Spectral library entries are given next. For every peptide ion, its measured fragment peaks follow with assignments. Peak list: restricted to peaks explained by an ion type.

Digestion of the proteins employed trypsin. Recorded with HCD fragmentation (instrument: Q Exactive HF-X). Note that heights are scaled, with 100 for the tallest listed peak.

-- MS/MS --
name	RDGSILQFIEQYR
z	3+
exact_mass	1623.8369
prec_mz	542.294
m/e & Int. & assignment \\
101.0728 & 20 & Q immonium \\
120.0827 & 59 & F immonium \\
136.0775 & 7 & Y immonium \\
158.0945 & 3 & y1-NH3 \\
175.1216 & 14 & y1 \\
215.1421 & 5 & IE-CO internal \\
233.1681 & 13 & FI-CO internal \\
242.1538 & 10 & LQ internal \\
243.1375 & 2 & IE internal \\
261.1639 & 3 & FI internal \\
321.1602 & 4 & y2-NH3 \\
321.6867 & 11 & b6++ \\
338.1871 & 10 & y2 \\
354.6913 & 4 & y5++ \\
385.7162 & 3 & b7++ \\
416.1946 & 15 & b4 \\
449.2224 & 3 & y3-NH3 \\
459.2509 & 3 & b8++ \\
466.2468 & 23 & y3 \\
483.2523 & 12 & y7-H2O++ \\
501.2852 & 25 & a5 \\
511.2692 & 3 & b5-H2O \\
529.2800 & 100 & b5 \\
577.2829 & 6 & y4-H2O \\
595.2917 & 76 & y4 \\
614.3705 & 15 & a6 \\
642.3656 & 51 & b6 \\
708.3772 & 52 & y5 \\
742.4332 & 9 & a7 \\
770.4259 & 49 & b7 \\
838.4258 & 2 & y6-NH3 \\
855.4474 & 62 & y6 \\
889.5012 & 9 & a8 \\
900.4655 & 3 & b8-NH3 \\
917.4961 & 20 & b8 \\
966.4808 & 14 & y7-NH3 \\
983.5072 & 16 & y7 \\
Conf.: near certain, 99%

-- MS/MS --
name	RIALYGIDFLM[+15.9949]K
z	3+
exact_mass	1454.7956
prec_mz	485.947
m/e & Int. & assignment \\
120.0827 & 15 & F immonium \\
129.1041 & 10 & y1-H2O \\
130.0885 & 4 & y1-NH3 \\
136.0777 & 100 & Y immonium \\
143.1200 & 22 & GI-CO internal \\
147.1151 & 8 & y1 \\
157.1357 & 3 & IA-CO internal \\
171.1149 & 6 & GI internal \\
185.1309 & 3 & IA internal \\
201.1263 & 3 & ID-CO internal \\
221.0953 & 3 & YG internal \\
229.1225 & 4 & ID internal \\
230.1530 & 9 & y2-CH4SO \\
235.1112 & 8 & DF-CO internal \\
261.1310 & 3 & LM[+15.9949] internal \\
263.1062 & 9 & DF internal \\
276.1416 & 3 & y2-H2O \\
286.1440 & 4 & GID internal \\
294.1520 & 21 & y2 \\
313.2392 & 3 & a3 \\
337.7077 & 4 & b6++ \\
341.2337 & 16 & b3 \\
343.2394 & 6 & y3-CH4SO \\
376.1932 & 9 & IDF internal \\
407.2377 & 14 & y3 \\
426.3248 & 21 & a4 \\
454.3197 & 85 & b4 \\
490.3104 & 9 & y4-CH4SO \\
523.2302 & 3 & DFLM[+15.9949] internal \\
554.3091 & 16 & y4 \\
589.3907 & 11 & a5 \\
605.3372 & 26 & y5-CH4SO \\
617.3860 & 19 & b5 \\
646.4125 & 8 & a6 \\
669.3369 & 44 & y5 \\
674.4078 & 87 & b6 \\
718.4201 & 4 & y6-CH4SO \\
759.4985 & 4 & a7 \\
775.4474 & 13 & y7-CH4SO \\
782.4242 & 6 & y6 \\
787.4896 & 7 & b7 \\
839.4448 & 15 & y7 \\
902.5229 & 6 & b8 \\
Conf.: near certain, 99%